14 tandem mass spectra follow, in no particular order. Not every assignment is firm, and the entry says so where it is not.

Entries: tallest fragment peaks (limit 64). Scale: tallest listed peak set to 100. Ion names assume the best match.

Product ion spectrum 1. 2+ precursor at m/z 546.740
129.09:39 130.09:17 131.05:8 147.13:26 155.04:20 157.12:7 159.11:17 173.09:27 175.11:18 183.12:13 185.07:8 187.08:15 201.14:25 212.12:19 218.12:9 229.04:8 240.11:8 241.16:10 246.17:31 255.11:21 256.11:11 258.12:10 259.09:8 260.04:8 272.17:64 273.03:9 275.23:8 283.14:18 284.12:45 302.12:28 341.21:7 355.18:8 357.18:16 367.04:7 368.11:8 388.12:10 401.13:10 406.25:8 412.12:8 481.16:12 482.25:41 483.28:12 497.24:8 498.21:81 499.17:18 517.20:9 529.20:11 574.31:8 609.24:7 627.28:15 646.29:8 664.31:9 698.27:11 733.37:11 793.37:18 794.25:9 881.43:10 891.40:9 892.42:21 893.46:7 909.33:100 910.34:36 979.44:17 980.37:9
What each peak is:
y1 +R	175.11
y2 +P	272.17
y3 +E	401.13
y5 +EP	627.28
y6 +A	698.27
y8 +S(ph)N	979.44
y1-H2O	157.12
y2-NH3	255.11
y5-H2O	609.24
y8-H3PO4	881.43
b2-H3PO4	183.12
b4-H3PO4	368.11
b5-H3PO4	497.24
a3	367.04
a6	664.31
y8 iso1	980.37
Rank 1: IS(ph)NAEPEPR
Match probability: 99%
Other candidates: none found

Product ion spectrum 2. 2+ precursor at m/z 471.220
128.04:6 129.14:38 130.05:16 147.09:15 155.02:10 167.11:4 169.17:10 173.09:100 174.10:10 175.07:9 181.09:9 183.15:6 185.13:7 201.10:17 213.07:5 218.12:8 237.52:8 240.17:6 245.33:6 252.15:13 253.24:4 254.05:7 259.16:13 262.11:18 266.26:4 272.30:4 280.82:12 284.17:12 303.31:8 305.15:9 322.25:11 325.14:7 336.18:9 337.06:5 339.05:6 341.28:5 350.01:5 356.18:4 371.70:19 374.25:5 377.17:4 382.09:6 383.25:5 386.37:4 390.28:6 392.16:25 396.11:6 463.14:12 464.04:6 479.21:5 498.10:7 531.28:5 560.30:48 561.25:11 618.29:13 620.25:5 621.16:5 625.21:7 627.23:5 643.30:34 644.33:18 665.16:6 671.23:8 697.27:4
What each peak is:
y1 +K	147.09
y2 +A	218.12
y3 +S	305.15
y4 +S	392.16
y5 +A	463.14
y6 +P	560.30
y6 2+	280.82
b2 +TV	201.10
b3 +T(ph)	382.09
b4 +P	479.21
y1-H2O	129.14
y4-H2O	374.25
y7-H3PO4	643.30
y7-H3PO4 2+	322.25
b2-H2O	183.15
b3-H3PO4	284.17
b8-H3PO4	697.27
a2	173.09
y6 iso1	561.25
y7-H3PO4 iso1	644.33
Rank 1: TVT(ph)PASSAK
Match probability: 99%
Other candidates: none found

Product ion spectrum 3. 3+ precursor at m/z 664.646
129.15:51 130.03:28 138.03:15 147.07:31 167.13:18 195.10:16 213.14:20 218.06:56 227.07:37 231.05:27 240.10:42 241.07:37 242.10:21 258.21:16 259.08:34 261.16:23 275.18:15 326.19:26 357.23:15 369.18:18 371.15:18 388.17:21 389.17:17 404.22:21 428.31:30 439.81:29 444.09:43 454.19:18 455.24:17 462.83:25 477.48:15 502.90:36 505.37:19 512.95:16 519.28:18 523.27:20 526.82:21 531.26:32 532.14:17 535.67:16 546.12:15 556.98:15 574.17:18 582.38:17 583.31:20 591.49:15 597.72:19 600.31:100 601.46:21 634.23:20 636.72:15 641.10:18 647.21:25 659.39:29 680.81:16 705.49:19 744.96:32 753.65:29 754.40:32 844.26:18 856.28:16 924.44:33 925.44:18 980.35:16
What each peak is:
y1 +K	147.07
y2 +A	218.06
y4 +PE	444.09
y5 +S	531.26
y6 +K	659.39
y8 2+ +PV	428.31
y13 2+	754.40
b2 +EE	259.08
b3 +E	388.17
y1-H2O	129.15
y9-H3PO4	924.44
y9-H3PO4 2+	462.83
y10-H3PO4 2+	526.82
y11-H3PO4 2+	591.49
y13-H3PO4 2+	705.49
a2	231.05
y9-H3PO4 iso1	925.44
Rank 1: EEEPEVEKS(ph)PVKSPEAK
Match probability: 99%
Other candidates: none found

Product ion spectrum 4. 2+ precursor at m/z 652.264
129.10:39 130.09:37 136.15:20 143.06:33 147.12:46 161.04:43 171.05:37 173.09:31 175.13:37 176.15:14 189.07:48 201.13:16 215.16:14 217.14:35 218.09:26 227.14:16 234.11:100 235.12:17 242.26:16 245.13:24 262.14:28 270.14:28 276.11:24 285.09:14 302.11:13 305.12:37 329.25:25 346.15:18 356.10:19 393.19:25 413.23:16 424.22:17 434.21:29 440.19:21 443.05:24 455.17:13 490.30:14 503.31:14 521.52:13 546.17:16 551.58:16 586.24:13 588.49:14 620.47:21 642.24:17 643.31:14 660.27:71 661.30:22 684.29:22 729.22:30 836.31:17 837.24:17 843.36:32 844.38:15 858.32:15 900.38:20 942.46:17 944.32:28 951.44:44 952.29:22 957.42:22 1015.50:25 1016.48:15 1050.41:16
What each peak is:
y1 +K	147.12
y2 +A	218.09
y3 +S	305.12
y4 +E	434.21
y6 +PE	660.27
b2 +NF	262.14
y1-H2O	129.10
y2-NH3	201.13
y6-H2O	642.24
y7-H3PO4	729.22
y8-H3PO4	843.36
y9-H3PO4	944.32
b2-NH3	245.13
b3-NH3	346.15
a2	234.11
b5-H3PO4 or y5-NH3	546.17
y6 iso1	661.30
y8-H3PO4 iso1	844.38
Rank 1: NFTNS(ph)PEESAK
Match probability: 90%
Other candidates: NFT(ph)NSPEESAK (10%)

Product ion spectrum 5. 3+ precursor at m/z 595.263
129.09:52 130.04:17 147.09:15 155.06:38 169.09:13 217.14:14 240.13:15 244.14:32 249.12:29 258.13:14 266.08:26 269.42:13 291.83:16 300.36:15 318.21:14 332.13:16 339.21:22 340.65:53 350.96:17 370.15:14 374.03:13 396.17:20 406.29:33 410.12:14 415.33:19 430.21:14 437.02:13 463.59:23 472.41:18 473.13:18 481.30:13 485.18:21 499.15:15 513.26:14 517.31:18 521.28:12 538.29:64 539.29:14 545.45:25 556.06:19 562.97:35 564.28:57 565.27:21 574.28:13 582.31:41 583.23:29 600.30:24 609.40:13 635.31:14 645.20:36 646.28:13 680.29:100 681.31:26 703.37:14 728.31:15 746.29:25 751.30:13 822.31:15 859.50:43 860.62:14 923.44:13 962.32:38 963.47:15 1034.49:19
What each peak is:
y1 +K	147.09
y2 +P	244.14
y5 +ATS(ph)	583.23
y6 +P	680.29
y6 2+	340.65
y7 +A	751.30
y8 +A	822.31
b2 +KE	258.13
b4 +GD	430.21
b6 +GS	574.28
b7 +A	645.20
b8 +T	746.29
b10 +TD	962.32
b11 2+ +A	517.31
y1-H2O	129.09
y5-H3PO4	485.18
y6-H3PO4	582.31
y11-H3PO4 2+	521.28
y13-H3PO4 2+	600.30
b2-H2O	240.13
b8-H2O	728.31
b9-H2O 2+	415.33
precursor-H3PO4 3+	562.97
b7 iso1	646.28
y6 iso1	681.31
b10 iso1	963.47
Rank 1: KEGDGSATTDAAPATS(ph)PK
Match probability: 95%
Other candidates: KEGDGSATTDAAPAT(ph)SPK (5%)

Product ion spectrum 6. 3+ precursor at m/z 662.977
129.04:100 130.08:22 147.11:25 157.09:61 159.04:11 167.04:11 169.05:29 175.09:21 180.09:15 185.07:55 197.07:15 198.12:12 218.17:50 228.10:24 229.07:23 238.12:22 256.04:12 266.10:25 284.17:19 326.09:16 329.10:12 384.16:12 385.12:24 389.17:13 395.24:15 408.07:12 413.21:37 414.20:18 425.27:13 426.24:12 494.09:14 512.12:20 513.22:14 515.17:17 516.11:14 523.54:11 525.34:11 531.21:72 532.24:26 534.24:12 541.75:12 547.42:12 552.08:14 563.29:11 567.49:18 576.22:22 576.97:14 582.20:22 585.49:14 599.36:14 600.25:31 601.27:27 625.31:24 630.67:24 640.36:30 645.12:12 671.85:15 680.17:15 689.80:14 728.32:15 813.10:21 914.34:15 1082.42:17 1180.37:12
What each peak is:
y1 +K	147.11
y2 +A	218.17
y5 +PSE	531.21
b2 +SP	185.07
b3 +V	284.17
b4 +E	413.21
b6 +VK	640.36
y1-H2O	129.04
y6-H3PO4	600.25
y12-H3PO4 2+	625.31
b2-H2O	167.04
a2	157.09
b3-H2O or y5 2+	266.10
b13-H3PO4 2+ or y6-H2O	680.17
b14-H3PO4 2+ or y7-H3PO4	728.32
precursor-H3PO4 3+	630.67
y5 iso1	532.24
Rank 1: SPVEVKS(ph)PASVKS(ph)PSEAK
Match probability: 85%
Other candidates: SPVEVKS(ph)PASVKSPS(ph)EAK (10%)

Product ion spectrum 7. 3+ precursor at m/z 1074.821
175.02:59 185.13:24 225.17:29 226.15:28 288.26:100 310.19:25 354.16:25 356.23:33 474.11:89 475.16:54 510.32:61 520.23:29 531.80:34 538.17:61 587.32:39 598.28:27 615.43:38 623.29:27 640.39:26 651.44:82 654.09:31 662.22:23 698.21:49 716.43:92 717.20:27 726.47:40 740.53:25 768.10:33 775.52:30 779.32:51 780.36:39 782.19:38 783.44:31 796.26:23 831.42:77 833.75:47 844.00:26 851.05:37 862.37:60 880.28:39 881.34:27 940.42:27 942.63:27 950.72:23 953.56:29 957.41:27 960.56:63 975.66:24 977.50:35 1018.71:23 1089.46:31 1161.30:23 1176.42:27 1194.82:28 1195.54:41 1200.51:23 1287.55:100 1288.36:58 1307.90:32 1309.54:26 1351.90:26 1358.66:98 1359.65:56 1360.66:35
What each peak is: none made
Rank 1: unknown

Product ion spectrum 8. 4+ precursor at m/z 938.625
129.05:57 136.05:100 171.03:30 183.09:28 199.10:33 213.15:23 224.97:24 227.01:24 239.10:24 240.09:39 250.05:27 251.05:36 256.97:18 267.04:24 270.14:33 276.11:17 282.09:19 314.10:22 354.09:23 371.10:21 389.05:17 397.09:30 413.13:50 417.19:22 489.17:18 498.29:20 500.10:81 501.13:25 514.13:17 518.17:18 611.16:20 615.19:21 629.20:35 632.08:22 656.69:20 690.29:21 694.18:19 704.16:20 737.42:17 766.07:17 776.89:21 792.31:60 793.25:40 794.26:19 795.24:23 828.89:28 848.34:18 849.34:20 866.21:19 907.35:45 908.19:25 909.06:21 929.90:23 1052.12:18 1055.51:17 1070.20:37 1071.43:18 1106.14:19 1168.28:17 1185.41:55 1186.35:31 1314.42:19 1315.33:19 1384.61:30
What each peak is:
y2 +EK	276.11
y3 +H	413.13
y4 +S	500.10
y5 +E	629.20
y6 +Y	792.31
y6 2+	397.09
y7 +D	907.35
y8 +Y	1070.20
y9 +D	1185.41
y10 +E	1314.42
b2 +TP	199.10
b4 +GD	371.10
b5 +F	518.17
b6 +N	632.08
b7 +Y	795.24
b8 +A	866.21
y1-H2O	129.05
y5-H2O	611.16
b6-NH3	615.19
b8-H2O	848.34
b8-NH3	849.34
b20-H3PO4 2+	1106.14
a2	171.03
immonium Y	136.05
y4 iso1	501.13
y6 iso1	793.25
y7 iso1	908.19
y9 iso1	1186.35
y10 iso1	1315.33
Rank 1: TPGDFNYAYQKPESTTES(ph)PDEEDYDYESHEK
Match probability: 60%
Other candidates: TPGDFNYAYQKPESTT(ph)ESPDEEDYDYESHEK (15%); TPGDFNYAYQKPES(ph)TTESPDEEDYDYESHEK (10%); TPGDFNYAYQKPEST(ph)TESPDEEDYDYESHEK (10%)

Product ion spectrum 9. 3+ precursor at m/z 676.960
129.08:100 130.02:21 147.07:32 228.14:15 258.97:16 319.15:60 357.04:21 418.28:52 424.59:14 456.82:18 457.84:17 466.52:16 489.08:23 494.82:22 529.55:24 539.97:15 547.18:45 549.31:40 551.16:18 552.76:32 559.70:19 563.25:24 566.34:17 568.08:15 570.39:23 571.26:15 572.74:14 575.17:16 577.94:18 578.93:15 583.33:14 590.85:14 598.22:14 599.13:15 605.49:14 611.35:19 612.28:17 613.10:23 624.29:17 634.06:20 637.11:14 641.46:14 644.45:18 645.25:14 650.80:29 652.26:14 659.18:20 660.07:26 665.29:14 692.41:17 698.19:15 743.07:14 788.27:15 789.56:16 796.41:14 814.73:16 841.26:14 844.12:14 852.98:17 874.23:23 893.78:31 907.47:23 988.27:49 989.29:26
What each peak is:
y1 +K	147.07
y3 +GD	319.15
y4 +V	418.28
y5 +E	547.18
b2 +VK	228.14
b3 +E	357.04
b10 2+	529.55
b11 2+ +S(ph)	613.10
y1-H2O	129.08
b7-H2O	796.41
y7-NH3 or y15-H3PO4 2+	788.27
precursor-H3PO4 3+	644.45
Rank 1: VKEKAEEEGGS(ph)EEEVGDK
Match probability: 99%
Other candidates: none found

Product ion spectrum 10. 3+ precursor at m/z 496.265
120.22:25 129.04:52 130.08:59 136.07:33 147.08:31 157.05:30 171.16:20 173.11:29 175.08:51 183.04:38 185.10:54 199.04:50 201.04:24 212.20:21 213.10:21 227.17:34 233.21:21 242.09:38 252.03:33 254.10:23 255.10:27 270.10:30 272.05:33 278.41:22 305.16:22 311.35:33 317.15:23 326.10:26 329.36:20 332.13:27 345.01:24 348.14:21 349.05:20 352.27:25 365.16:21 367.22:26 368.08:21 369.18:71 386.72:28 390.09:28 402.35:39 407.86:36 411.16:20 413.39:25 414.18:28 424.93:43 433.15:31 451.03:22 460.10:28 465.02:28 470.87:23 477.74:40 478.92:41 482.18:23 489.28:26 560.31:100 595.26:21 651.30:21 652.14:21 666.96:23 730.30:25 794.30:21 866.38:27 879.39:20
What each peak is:
y1 +R	175.08
y2 +P	272.05
y3 +P	369.18
y4 +L	482.18
y5 +I	595.26
y8 +PSS	866.38
b4	465.02
b5 2+ +R	311.35
y2-H2O	254.10
b3-H3PO4	270.10
b4-H3PO4	367.22
b8-H3PO4	794.30
a2	227.17
b2-H3PO4 or y1-H2O	157.05
b2 or y2-NH3	255.10
Rank 1: SS(ph)LPRPSSILPPR
Match probability: 75%
Other candidates: S(ph)SLPRPSSILPPR (20%)

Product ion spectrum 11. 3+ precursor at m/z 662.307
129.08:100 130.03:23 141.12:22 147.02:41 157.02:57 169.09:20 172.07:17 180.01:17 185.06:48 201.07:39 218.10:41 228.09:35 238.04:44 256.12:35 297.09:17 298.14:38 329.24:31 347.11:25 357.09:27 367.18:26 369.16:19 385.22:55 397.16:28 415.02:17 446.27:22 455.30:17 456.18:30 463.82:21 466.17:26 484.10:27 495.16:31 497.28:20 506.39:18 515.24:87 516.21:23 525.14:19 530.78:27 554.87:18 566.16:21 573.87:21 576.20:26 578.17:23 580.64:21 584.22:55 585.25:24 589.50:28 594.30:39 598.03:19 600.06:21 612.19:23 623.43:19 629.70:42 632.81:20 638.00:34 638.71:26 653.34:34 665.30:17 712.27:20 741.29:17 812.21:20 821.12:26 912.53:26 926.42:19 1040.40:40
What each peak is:
y1 +K	147.02
y2 +A	218.10
y3 +E	347.11
y5 +PA	515.24
b2 +SP	185.06
b3 +A	256.12
b4 +E	385.22
b5 +V	484.10
b6 +K	612.19
y1-H2O	129.08
y7-H3PO4	712.27
y11-H3PO4 2+	554.87
b3-H2O	238.04
b4-H2O	367.18
b5-H2O	466.17
b6-H2O	594.30
a2	157.02
a3	228.09
a5	456.18
precursor-H3PO4 3+	629.70
y5 iso1	516.21
Rank 1: SPAEVKS(ph)PVEAKS(ph)PAEAK
Match probability: 99%
Other candidates: none found

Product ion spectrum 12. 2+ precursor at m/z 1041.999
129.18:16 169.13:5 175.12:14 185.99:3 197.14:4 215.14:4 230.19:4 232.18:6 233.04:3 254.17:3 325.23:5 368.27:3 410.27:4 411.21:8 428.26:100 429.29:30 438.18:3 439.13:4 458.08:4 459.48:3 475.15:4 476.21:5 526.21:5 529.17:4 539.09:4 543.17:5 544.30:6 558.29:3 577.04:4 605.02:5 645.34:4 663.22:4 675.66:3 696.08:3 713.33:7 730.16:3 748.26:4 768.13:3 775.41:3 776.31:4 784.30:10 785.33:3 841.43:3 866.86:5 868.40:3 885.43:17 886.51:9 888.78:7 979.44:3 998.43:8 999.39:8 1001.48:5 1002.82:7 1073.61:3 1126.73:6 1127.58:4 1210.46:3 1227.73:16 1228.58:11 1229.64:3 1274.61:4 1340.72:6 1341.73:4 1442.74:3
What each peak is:
y1 +R	175.12
y2 +G	232.18
y4 +PV	428.26
y5 +D	543.17
y7 +GL	713.33
y8 +A	784.30
y9 +T	885.43
y10 +I	998.43
y11 +Q	1126.73
y12 +T	1227.73
y13 +L	1340.72
b5	475.15
y2-NH3	215.14
y4-H2O	410.27
y4-NH3	411.21
y5-NH3	526.21
y9-NH3	868.40
b5-NH3	458.08
b6-H3PO4	544.30
b7-H3PO4	645.34
b15-H3PO4	1442.74
y4 iso1	429.29
y8 iso1	785.33
y9 iso1	886.51
y11 iso1	1127.58
y12 iso1	1228.58
y13 iso1	1341.73
Rank 1: KACGDS(ph)TLTQITAGLDPVGR
Match probability: 70%
Other candidates: KACGDST(ph)LTQITAGLDPVGR (20%); KACGDSTLT(ph)QITAGLDPVGR (5%)

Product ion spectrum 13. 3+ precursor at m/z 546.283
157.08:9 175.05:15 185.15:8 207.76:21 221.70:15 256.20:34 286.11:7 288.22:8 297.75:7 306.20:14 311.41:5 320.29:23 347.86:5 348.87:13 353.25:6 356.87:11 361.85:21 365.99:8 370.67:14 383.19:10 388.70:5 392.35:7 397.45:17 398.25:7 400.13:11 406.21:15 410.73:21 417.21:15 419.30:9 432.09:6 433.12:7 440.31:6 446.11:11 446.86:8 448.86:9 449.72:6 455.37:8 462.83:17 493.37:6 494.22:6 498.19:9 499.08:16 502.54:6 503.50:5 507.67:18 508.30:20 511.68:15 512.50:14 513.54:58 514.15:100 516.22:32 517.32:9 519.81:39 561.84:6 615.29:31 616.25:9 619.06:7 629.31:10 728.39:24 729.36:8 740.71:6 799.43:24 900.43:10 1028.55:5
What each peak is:
y1 +R	175.05
y3 +NQ	417.21
y4 +V	516.22
y5 +V	615.29
y6 +L	728.39
y7 +A	799.43
y8 +T	900.43
y9 +Q	1028.55
y12 2+ +RES(ph)	740.71
b3 2+ +RRE	221.70
b7 2+	455.37
b8 2+ +L	511.68
y2-NH3	286.11
y4-H2O	498.19
b4-H3PO4 2+	256.20
b5-H3PO4 2+	320.29
b6-H3PO4 2+	370.67
b6-H2O 2+	410.73
b7-H3PO4 2+	406.21
b8-H3PO4 2+	462.83
b10-H3PO4 2+	561.84
b11-H3PO4 2+	619.06
y1-H2O or b2 2+	157.08
y3-NH3 or y7 2+	400.13
precursor-H3PO4 3+	513.54
y4 iso1	517.32
y5 iso1	616.25
y6 iso1	729.36
Rank 1: RRES(ph)QTALVVNQR
Match probability: 98%
Other candidates: none found

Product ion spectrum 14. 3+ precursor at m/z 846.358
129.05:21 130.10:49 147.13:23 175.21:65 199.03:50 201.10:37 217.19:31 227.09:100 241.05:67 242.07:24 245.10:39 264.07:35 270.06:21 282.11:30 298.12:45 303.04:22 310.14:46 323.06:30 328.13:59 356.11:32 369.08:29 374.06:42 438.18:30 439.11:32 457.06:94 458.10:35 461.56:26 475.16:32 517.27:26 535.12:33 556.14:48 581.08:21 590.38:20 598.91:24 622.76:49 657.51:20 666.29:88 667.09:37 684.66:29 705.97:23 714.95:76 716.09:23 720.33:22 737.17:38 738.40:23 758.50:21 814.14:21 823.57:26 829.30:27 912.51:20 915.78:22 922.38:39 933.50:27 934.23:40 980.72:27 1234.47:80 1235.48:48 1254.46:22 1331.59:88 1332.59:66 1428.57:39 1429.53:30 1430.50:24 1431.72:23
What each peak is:
y1 +R	175.21
y5	737.17
y5 2+	369.08
y7 +GQ	922.38
y10 +PSQ	1234.47
y11 +P	1331.59
y11 2+	666.29
y12 +P	1428.57
y12 2+	714.95
y16 2+	934.23
b1 +(ac)-S	130.10
b3 +ED	374.06
b4 +T	475.16
y5-NH3	720.33
y11-H2O 2+	657.51
y12-H2O 2+	705.97
y17-H3PO4 2+	933.50
b2-H2O	241.05
b3-H2O	356.11
b5-H2O or y14 3+	556.14
precursor-H3PO4 3+	814.14
y10 iso1	1235.48
y11 iso1	1332.59
y12 iso1	1429.53
Rank 1: (ac)-SEDTVPEAAS(ph)PPPSQGQHYFDR
Match probability: 90%
Other candidates: (ac)-SEDT(ph)VPEAASPPPSQGQHYFDR (5%)

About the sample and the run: Sampled organism(s): Rattus norvegicus. The mass spectrometer was Orbitrap Fusion Lumos. The fragment scans are low resolution (about ±0.5 m/z).